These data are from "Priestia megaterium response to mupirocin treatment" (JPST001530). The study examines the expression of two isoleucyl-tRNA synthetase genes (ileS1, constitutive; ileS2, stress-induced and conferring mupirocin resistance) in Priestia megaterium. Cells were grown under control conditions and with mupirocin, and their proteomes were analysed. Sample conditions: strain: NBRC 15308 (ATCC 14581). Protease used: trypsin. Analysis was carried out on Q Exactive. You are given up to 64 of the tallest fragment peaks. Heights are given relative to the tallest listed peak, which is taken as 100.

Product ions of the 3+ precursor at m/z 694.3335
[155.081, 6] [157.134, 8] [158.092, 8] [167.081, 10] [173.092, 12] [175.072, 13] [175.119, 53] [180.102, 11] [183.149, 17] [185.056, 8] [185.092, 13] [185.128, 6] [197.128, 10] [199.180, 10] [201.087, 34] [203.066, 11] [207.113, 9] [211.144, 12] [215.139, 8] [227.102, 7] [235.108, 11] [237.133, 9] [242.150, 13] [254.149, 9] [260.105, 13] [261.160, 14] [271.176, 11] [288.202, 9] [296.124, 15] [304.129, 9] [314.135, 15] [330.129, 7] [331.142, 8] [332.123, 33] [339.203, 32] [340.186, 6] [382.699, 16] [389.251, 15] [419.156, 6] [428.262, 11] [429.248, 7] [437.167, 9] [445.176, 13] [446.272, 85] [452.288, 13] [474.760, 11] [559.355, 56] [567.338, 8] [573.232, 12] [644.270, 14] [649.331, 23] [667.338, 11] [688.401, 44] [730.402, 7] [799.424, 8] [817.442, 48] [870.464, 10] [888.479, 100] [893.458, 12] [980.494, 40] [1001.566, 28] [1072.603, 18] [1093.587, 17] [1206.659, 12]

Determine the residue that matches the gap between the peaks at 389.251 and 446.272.
A residue mass of 57.021, that of glycine (G), matches the observed gap of 57.021.

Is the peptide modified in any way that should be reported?
No reportable modification.

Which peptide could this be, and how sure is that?
1. DSFSPSEMQAIAEELGTLR | almost certain

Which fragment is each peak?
{"y1": 175.12, "y2": 288.20, "y3": 389.25, "y4": 446.27, "y5": 559.36, "y6": 688.40, "y7": 817.44, "y8": 888.48, "y9": 1001.57, "y10": 1072.60, "b2": 203.07, "b4": 437.17, "y1-NH3": 158.09, "y2-NH3": 271.18, "y4-H2O": 428.26, "y4-NH3": 429.25, "y7-H2O": 799.42, "y8-H2O": 870.46, "b2-H2O": 185.06, "b3-H2O": 332.12, "b4-H2O": 419.16, "a2": 175.07, "AI-CO internal": 157.13, "SP-H2O internal": 167.08, "AE-CO internal": 173.09, "SP internal": 185.09, "AI internal": 185.13, "TL-H2O internal": 197.13, "AE internal": 201.09, "SF-CO internal": 207.11, "TL internal": 215.14, "SF internal": 235.11, "MQ internal": 260.11, "PSE-H2O internal": 296.12, "PSE internal": 314.14, "AEE internal": 330.13, "MQA internal": 331.14, "PSEM internal": 445.18, "PSEMQ internal": 573.23, "PSEMQA internal": 644.27}
Likely co-fragmented peptide: VHETLSPLAAVIPLQLISYYAALHR (4+, m/z 694.64): b2 237.13, y5 567.34, b6 667.34, y6 730.40, y7 893.46, y8 980.49, y9 1093.59, y10 1206.66